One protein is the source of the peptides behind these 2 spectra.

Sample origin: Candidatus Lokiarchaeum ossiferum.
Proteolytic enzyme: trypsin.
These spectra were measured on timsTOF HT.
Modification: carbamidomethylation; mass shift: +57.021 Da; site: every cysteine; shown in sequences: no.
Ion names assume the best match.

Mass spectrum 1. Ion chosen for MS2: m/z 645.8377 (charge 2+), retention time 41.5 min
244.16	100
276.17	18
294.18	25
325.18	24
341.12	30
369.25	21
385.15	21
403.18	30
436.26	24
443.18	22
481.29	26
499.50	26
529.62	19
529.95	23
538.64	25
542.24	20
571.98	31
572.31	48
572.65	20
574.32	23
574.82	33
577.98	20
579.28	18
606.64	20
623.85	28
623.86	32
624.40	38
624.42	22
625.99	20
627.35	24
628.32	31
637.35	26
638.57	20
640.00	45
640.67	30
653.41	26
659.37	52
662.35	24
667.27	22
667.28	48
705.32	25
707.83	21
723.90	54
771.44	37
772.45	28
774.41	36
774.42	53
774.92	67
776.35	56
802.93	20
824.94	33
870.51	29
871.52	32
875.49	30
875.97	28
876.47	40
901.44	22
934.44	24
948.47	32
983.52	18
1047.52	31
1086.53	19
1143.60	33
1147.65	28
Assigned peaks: 244.16 -> y2; 572.31 -> y11++; 624.40 -> y6; 667.28 -> b6; 771.44 -> y7; 870.51 -> y8; 871.52 -> y8 iso1; 934.44 -> b9; 983.52 -> b10-CH4SO; 1047.52 -> b10; 1143.60 -> y11
Leading candidate: FGSEVM(ox)GPLIPK
Probability: 99%

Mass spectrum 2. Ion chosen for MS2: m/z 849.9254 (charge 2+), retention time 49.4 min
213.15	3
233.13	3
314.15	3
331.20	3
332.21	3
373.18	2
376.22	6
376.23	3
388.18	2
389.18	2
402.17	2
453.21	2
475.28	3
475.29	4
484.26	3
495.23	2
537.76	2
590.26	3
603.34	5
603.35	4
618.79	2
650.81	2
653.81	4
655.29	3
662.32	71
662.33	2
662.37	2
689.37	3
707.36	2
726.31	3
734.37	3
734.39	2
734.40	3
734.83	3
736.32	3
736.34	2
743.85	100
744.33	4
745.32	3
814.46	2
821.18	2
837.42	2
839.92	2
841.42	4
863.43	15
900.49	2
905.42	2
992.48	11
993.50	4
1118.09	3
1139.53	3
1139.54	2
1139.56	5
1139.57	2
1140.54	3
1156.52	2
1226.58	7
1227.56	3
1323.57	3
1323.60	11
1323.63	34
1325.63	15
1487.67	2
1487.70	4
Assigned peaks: 376.22 -> b3; 475.29 -> y4; 603.35 -> y5; 653.81 -> y11-NH3++; 662.32 -> y11++; 689.37 -> b6-H2O; 734.39 -> y6; 734.83 -> y12-H2O++; 743.85 -> y12++; 841.42 -> precursor-NH3++; 863.43 -> y7; 992.48 -> y8; 1139.54 -> y9; 1140.54 -> y9 iso1; 1226.58 -> y10; 1323.63 -> y11; 1325.63 -> b11
Leading candidate: IVYPSFEEMQTNLK
Probability: 99%

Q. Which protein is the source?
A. Indolepyruvate oxidoreductase subunit IorB (NEF87_005011, A0ABY6HZF7).

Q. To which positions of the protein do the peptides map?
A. FGSEVMGPLIPK (57-68), IVYPSFEEMQTNLK (113-126).

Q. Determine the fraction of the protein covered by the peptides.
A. They cover 26 of 205 residues (13%).